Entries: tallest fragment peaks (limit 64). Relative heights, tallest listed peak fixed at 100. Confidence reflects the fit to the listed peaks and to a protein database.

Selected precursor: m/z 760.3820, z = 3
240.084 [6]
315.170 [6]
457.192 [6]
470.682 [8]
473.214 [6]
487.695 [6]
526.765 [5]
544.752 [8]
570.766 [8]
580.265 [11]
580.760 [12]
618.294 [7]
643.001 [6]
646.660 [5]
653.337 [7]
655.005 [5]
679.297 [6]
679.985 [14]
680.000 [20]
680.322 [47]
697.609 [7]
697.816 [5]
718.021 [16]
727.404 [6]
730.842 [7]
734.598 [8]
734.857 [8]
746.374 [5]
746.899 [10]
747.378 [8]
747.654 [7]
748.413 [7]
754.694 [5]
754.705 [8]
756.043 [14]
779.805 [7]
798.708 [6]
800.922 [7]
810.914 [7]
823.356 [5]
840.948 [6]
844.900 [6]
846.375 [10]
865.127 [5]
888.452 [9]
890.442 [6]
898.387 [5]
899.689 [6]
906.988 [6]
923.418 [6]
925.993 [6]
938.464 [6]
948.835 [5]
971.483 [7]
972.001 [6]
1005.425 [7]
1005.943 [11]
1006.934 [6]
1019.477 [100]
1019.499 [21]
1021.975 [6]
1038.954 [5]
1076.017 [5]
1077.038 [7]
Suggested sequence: KIPEETILTDSHHVWC(cam)WK, 60%
Neutral mass: 2278.124 Da
Peaks accounted for: {"679.297": "y4", "734.857": "y11++", "1019.477": "y16++", "679.985": "y16+++", "1076.017": "y17++", "800.922": "b14++", "898.387": "y6-NH3", "754.705": "prec-NH3+++", "457.192": "PEET internal"}

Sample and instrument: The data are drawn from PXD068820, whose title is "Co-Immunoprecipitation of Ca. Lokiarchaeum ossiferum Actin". The biological source of the sample is Candidatus Lokiarchaeum ossiferum. Experimental condition: material: formaldehyde-crosslinked cell lysate; treatment: anti-Lokiactin antibody pull-down; extract: immunoprecipitation, on-bead digest. Digestion was done with trypsin. MS instrument: timsTOF HT.